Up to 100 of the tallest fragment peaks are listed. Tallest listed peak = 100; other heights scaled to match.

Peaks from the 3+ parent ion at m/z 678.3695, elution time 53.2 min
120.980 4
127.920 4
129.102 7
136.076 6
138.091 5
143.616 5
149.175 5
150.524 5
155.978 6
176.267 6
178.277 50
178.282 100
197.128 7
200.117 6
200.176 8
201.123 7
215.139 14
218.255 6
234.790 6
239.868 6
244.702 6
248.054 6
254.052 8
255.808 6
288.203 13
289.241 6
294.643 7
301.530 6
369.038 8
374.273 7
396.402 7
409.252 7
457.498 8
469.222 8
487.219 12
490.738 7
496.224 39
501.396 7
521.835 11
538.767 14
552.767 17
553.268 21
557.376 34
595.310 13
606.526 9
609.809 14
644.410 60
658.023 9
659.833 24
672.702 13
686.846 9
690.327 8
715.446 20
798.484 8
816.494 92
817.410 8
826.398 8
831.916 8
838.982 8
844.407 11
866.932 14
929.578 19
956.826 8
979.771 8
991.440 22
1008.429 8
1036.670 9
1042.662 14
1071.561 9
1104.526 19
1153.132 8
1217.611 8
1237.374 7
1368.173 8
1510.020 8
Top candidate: ATKGEEDLM[Oxidation]IITASGVLIR
Estimated confidence: 0.90
Modified residues: oxidation on M9
Theoretical neutral mass: 2032.0874 Da
Share of listed intensity explained: 46%
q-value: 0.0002
Organism: Bacillus subtilis
Precursor neutral mass: 2032.087 Da
Fragment matches: {"197.128": "internal IT-H2O", "215.139": "internal IT", "288.203": "y2", "487.219": "b9-H2O 2+", "496.224": "b9 2+", "521.835": "y10 2+", "552.767": "b10 2+", "553.268": "b10 2+ iso1", "557.376": "y5", "644.410": "y6", "659.833": "b12 2+", "715.446": "y7", "798.484": "y8-H2O", "816.494": "y8", "826.398": "b8-H2O", "844.407": "b8", "929.578": "y9", "991.440": "b9", "1042.662": "y10", "1104.526": "b10", "1217.611": "b11"}

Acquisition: Species: Bacillus subtilis subsp. subtilis str. 168. Sample conditions: strain: 168; material: cells, soluble proteome; treatment: in-cell crosslinking with DSSO; extract: crosslinked peptides enriched by cation exchange and size exclusion chromatography. Protein cleavage by trypsin. Instrument for these spectra: Orbitrap Fusion Lumos.